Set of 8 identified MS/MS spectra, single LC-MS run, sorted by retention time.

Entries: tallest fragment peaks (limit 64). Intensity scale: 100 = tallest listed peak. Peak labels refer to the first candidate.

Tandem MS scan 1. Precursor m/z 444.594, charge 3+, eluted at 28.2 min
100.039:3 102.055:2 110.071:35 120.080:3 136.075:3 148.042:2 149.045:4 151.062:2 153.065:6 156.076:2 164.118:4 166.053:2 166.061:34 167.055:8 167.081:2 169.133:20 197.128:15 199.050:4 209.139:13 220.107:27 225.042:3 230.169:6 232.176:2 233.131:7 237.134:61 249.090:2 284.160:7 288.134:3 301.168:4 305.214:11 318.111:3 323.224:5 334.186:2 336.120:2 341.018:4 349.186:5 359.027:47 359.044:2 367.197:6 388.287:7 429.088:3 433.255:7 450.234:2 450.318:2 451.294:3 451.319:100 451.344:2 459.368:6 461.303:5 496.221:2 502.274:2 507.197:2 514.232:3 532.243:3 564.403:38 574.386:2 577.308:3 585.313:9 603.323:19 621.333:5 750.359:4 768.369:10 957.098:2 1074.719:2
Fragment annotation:
451.32  y1
564.40  y2
237.13  b2
334.19  b3
433.26  b4
621.33  b6
768.37  b7
502.27  b5-H2O
603.32  b6-H2O
750.36  b7-H2O
209.14  a2
169.13  int. PV-CO
197.13  int. PV
249.09  int. TM(+15.99)
284.16  int. PVS
318.11  int. STM(+15.99)-H2O
336.12  int. STM(+15.99)
532.24  int. PVSTM(+15.99)
110.07  imm(H)
305.21  cleaved tag
Putative peptide: VHPVSTM(+15.99)IK(+304.21)
Confidence: confident, 99%

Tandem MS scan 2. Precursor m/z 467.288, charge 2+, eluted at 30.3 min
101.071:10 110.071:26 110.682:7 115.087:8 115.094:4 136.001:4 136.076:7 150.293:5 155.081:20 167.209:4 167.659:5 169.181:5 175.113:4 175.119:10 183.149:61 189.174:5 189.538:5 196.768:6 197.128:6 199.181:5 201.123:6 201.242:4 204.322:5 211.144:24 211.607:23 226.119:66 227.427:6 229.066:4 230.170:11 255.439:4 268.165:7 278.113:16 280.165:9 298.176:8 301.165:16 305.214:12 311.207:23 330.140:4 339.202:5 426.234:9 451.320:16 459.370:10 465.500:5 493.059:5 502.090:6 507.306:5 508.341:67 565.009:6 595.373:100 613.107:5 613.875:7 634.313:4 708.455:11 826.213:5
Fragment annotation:
451.32  y1
508.34  y2
595.37  y3
708.46  y4
226.12  b3
339.20  b4
426.23  b5
101.07  a2
311.21  a4
268.17  int. GPL
280.17  int. PLS-H2O
298.18  int. PLS
305.21  cleaved tag
Putative peptide: AGPLSGK(+304.21)
Confidence: fairly confident, 85%

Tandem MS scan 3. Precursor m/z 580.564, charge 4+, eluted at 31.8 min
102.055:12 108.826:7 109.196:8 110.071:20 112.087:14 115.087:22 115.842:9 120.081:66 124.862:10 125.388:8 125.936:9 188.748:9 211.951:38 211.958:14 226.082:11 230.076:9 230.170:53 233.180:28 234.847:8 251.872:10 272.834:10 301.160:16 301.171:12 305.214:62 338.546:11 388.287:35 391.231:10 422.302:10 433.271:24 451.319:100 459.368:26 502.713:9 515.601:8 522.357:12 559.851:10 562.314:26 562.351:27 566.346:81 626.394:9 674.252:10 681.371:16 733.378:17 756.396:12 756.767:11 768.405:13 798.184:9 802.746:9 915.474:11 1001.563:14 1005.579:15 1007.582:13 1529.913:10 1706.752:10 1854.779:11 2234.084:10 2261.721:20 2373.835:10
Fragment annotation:
451.32  y1
566.35  y2
681.37  y3
768.41  y4
915.47  y5
433.27  b1
562.31  b2
102.06  imm(E)
112.09  imm(R-NH3)
120.08  imm(F)
305.21  cleaved tag
Putative peptide: (+304.21)-QENTRTNVRFSDDK(+304.21) selected as M+1
Confidence: confident, 98%

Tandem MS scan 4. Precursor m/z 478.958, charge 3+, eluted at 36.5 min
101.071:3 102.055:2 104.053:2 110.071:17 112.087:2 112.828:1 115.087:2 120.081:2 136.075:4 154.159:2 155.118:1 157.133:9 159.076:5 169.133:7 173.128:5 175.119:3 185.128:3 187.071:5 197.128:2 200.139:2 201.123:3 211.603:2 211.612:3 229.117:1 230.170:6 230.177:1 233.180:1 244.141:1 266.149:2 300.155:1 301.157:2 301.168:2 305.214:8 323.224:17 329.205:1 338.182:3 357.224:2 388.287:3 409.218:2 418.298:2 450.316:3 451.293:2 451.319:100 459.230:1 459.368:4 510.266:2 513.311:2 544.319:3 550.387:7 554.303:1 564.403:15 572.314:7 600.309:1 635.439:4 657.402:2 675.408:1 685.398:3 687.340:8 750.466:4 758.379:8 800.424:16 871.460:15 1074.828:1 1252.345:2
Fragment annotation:
451.32  y1
564.40  y2
635.44  y3
750.47  y4
201.12  b2
357.22  b3
572.31  b5
685.40  b6
800.42  b7
871.46  b8
554.30  b5-H2O
173.13  a2
544.32  a5
657.40  a6
157.13  int. AL-CO
159.08  int. DA-CO
185.13  int. AL
187.07  int. DA
229.12  int. ID
244.14  int. SR
300.16  int. IDA
459.23  int. SRQS
101.07  imm(Q)
112.09  imm(R-NH3)
305.21  cleaved tag
Putative peptide: ISRQSIDALK(+304.21)
Confidence: confident, 99%

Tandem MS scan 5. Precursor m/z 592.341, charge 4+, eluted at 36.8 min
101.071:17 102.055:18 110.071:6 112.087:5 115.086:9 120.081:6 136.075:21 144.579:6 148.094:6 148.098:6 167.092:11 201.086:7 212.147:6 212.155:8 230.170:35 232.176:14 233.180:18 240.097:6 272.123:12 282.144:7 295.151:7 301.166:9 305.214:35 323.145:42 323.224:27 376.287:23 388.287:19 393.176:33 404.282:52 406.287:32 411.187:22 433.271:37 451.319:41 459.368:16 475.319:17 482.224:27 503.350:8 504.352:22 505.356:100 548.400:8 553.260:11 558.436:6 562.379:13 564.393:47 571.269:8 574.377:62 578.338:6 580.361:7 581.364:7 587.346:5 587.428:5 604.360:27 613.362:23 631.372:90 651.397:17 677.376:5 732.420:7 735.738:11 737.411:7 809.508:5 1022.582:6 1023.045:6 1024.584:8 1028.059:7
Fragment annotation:
451.32  y1
580.36  y2
651.40  y3
404.28  b1
475.32  b2
604.36  b3
732.42  b4
376.29  a1
101.07  imm(Q)
102.06  imm(E)
112.09  imm(R-NH3)
305.21  cleaved tag
581.36  y2 iso1
Putative peptide: (+304.21)-VAEQERTAQQLRAEK(+304.21) selected as M+1
Confidence: fairly confident, 95%

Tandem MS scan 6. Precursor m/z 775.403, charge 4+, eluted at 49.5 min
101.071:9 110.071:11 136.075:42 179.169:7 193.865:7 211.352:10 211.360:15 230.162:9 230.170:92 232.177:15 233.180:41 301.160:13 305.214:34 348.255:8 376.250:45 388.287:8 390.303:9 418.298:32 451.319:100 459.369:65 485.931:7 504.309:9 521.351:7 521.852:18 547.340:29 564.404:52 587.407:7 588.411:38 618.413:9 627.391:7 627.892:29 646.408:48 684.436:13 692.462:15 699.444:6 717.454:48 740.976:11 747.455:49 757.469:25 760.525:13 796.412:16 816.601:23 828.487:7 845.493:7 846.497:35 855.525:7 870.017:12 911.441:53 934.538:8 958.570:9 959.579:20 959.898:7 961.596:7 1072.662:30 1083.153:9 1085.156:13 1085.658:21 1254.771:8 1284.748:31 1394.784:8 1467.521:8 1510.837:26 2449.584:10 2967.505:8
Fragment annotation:
451.32  y1
564.40  y2
692.46  y3
855.53  y4
376.25  b1
504.31  b2
796.41  b4
911.44  b5
348.26  a1
101.07  imm(Q)
136.08  imm(Y)
305.21  cleaved tag
Putative peptide: (+304.21)-AQYEDIANRSRAEAESM(+15.99)YQIK(+304.21) selected as M+1
Confidence: fairly confident, 90%

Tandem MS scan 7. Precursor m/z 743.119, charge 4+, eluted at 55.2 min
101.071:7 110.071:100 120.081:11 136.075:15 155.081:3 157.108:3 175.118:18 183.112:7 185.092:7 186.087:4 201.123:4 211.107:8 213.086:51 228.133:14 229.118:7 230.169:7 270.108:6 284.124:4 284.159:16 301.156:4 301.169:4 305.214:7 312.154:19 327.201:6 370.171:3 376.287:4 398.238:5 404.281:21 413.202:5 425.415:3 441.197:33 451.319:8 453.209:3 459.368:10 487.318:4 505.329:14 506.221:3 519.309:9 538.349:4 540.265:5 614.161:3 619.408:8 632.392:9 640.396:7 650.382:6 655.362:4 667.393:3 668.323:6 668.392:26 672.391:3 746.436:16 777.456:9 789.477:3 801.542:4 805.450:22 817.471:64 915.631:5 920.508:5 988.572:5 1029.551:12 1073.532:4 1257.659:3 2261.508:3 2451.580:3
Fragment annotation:
175.12  y1
672.39  y5
920.51  y7
404.28  b1
505.33  b2
668.39  b3
805.45  b4
157.11  y1-H2O
655.36  y5-NH3
487.32  b2-H2O
650.38  b3-H2O
376.29  a1
640.40  a3
777.46  a4
270.11  int. PDG
284.12  int. GPE
101.07  imm(Q)
110.07  imm(H)
120.08  imm(F)
136.08  imm(Y)
305.21  cleaved tag
Putative peptide: (+304.21)-VTYHPDGPEGQAYDVDFTPPFRR selected as M+1
Confidence: fairly confident, 90%

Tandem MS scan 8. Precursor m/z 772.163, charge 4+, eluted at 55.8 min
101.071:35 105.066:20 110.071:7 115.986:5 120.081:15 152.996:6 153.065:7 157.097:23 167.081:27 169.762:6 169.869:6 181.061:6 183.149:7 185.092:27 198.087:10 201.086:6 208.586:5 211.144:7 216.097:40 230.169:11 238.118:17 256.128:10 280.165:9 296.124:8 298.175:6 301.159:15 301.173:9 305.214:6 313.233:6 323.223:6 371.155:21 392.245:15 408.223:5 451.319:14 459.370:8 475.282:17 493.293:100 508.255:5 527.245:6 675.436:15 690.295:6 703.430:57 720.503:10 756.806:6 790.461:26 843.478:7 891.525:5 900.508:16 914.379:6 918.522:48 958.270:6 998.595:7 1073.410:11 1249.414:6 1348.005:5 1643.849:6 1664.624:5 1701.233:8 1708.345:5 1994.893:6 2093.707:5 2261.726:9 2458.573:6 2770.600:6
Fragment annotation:
451.32  y1
720.50  y3
998.60  y5
392.25  b1
493.29  b2
703.43  b4
790.46  b5
918.52  b6
475.28  b2-H2O
900.51  b6-H2O
675.44  a4
238.12  int. PSA-H2O
256.13  int. PSA
280.17  int. PLS-H2O
298.18  int. PLS
371.16  int. PSAN(+0.98)
527.25  int. PSAN(+0.98)GV
101.07  imm(Q)
305.21  cleaved tag
Putative peptide: (+304.21)-STPLSQPSAN(+0.98)GVQTEGLDYDRLK(+304.21)
Confidence: fairly confident, 85%

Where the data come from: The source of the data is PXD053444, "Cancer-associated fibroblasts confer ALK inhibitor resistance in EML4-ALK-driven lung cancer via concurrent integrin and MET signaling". Species of origin: Homo sapiens. The study asks how cancer-associated fibroblasts make EML4-ALK-driven non-small cell lung cancer cells resistant to ALK kinase inhibitors. Cell-type-specific labelling with amino acid precursors (CTAP) was combined with TMTpro 16-plex expression proteomics to compare cancer cells in monoculture and in coculture with fibroblasts, treated with vehicle (DMSO) or an ALK inhibitor, with 4 replicates each. All runs here are high-pH fractions of one multiplexed pool. Digested with trypsin. Run on Q Exactive, fragmented with HCD.